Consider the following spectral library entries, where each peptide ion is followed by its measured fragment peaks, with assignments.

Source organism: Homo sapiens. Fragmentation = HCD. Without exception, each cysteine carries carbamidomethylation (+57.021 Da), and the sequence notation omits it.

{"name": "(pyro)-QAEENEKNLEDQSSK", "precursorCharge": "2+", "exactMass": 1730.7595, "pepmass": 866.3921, "mzs": [857.884, 920.436, 857.391, 564.262, 1048.531, 449.238, 684.246, 321.177, 806.395, 234.145, 312.120, 147.113, 129.102, 693.309, 1284.553, 711.334, 1177.578, 244.093, 1039.467, 432.213, 646.312, 848.879, 1283.549, 926.383, 241.083, 431.226, 710.830, 555.206, 183.077, 1274.609, 485.265, 807.408, 294.954, 355.125, 701.826, 1142.888, 849.365, 556.198, 373.138, 525.267, 403.752, 259.095, 493.959, 392.085, 462.305, 229.591, 352.476, 303.165, 226.748, 130.086, 148.917, 133.618, 118.935], "intensities": [999, 897, 766, 656, 642, 562, 530, 517, 503, 420, 405, 400, 384, 369, 309, 294, 293, 259, 257, 168, 166, 159, 149, 145, 141, 133, 129, 129, 111, 110, 107, 106, 102, 100, 98, 98, 95, 95, 80, 79, 76, 76, 76, 74, 72, 71, 70, 68, 66, 58, 43, 42, 40], "label": ["p-NH3^2+", "y8", "p-H2O^2+", "y5", "y9", "y4", "b6", "y3", "y7", "y2", "b3", "y1", "y1-H2O", "y6", "", "", "y10", "EN internal", "b9", "y4-NH3", "y11^2+", "", "b11", "b8", "EE-H2O internal", "y4-H2O", "y12^2+", "b5", "b2", "y11-NH3", "", "", "", "EEN-H2O internal", "y12-H2O^2+", "", "", "", "EEN internal", "", "", "EE internal", "", "", "", "", "", "y3-H2O", "", "y1-NH3", "", "", ""]}
Assignment confidence: 0.99

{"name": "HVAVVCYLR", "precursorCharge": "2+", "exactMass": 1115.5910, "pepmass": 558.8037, "mzs": [110.072, 209.141, 880.474, 237.135, 120.081, 979.542, 136.076, 129.103, 175.120, 164.119, 147.113, 138.067, 290.162, 809.439, 710.369, 251.151, 130.087, 223.156, 157.134, 143.119, 288.204, 104.054, 101.072, 308.173, 267.109, 285.135, 257.141, 254.094, 171.113, 226.120, 576.794, 239.115, 158.093, 129.067, 192.114, 611.299, 102.056, 159.092, 942.468, 694.351, 204.135, 380.209, 472.213, 407.241, 978.534, 166.062, 527.290, 769.439, 271.177, 178.134, 849.485, 660.334, 601.253, 185.129, 218.151, 112.088, 446.728, 744.846, 242.150, 420.219, 594.273, 704.373, 130.066, 103.055], "intensities": [999, 602, 559, 310, 197, 185, 143, 142, 125, 101, 97, 85, 75, 73, 63, 62, 61, 54, 53, 50, 49, 44, 43, 42, 39, 39, 38, 38, 37, 35, 33, 32, 30, 29, 27, 27, 25, 24, 22, 22, 22, 21, 21, 21, 21, 21, 21, 19, 18, 18, 18, 18, 18, 17, 17, 17, 17, 16, 16, 16, 16, 16, 16, 16], "label": ["imm H", "a2", "y7", "b2", "", "y8", "imm Y", "", "y1", "", "", "", "b3-H2O", "y6", "y5", "", "", "", "", "VA-CO internal", "y2", "", "", "b3", "", "", "", "", "VA internal", "", "", "", "y1-NH3", "", "", "y4", "", "", "", "", "", "", "", "b4", "", "", "", "", "y2-NH3", "", "", "", "", "", "", "imm R-NH3", "", "", "", "", "y4-NH3", "", "", ""]}
Assignment confidence: 0.99